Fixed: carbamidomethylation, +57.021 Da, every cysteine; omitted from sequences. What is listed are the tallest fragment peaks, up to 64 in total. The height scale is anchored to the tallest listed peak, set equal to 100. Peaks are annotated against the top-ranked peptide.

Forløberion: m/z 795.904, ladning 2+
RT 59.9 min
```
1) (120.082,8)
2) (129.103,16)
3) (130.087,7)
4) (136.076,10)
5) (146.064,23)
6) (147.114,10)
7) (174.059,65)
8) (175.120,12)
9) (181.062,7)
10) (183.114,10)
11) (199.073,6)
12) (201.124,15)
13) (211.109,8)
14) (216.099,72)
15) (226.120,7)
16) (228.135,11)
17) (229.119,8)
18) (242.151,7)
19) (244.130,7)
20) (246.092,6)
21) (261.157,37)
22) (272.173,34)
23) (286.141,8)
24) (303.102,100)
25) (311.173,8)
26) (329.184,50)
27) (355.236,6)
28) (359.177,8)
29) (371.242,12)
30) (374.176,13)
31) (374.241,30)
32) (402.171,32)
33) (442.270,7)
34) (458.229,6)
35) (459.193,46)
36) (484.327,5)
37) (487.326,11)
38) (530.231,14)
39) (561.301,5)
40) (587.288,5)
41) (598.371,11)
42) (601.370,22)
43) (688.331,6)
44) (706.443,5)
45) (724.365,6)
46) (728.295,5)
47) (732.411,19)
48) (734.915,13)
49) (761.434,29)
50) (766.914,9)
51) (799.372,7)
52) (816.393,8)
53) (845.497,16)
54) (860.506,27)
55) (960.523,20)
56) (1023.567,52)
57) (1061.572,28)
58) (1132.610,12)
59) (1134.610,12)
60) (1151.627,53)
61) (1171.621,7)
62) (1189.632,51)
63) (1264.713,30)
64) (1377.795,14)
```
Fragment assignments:
ion	m/z
y1	147.114
y2	261.157
y3	374.241
y4	487.326
y5	601.370
y6	732.411
y7	845.497
y8	960.523
y9	1061.572
y10	1132.610
y11	1189.632
b1	174.059
b2	303.102
b3	402.171
b4	459.193
b5	530.231
y1-H2O	129.103
y1-NH3	130.087
y2-NH3	244.130
y11-H2O	1171.621
b7-H2O	728.295
a1	146.064
a3	374.176
EV-CO internal	201.124
EV-H2O internal	211.109
NI internal	228.135
EV internal	229.119
MN internal	246.092
EVG internal	286.141
VGAT internal	329.184
LMN internal	359.177
Candidate sequences: {"(ac)-MEVGATDLMNILNK": 0.99}
Modifications: acetylation on the N-terminus
Calculated monoisotopic mass: 1589.7793 Da
Cleavages seen: 13 of 13
Species: Homo sapiens
Precursor neutral mass: 1589.793 Da
Order taken from the database: none

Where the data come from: Sample species: Homo sapiens. Peptides were fragmented with HCD.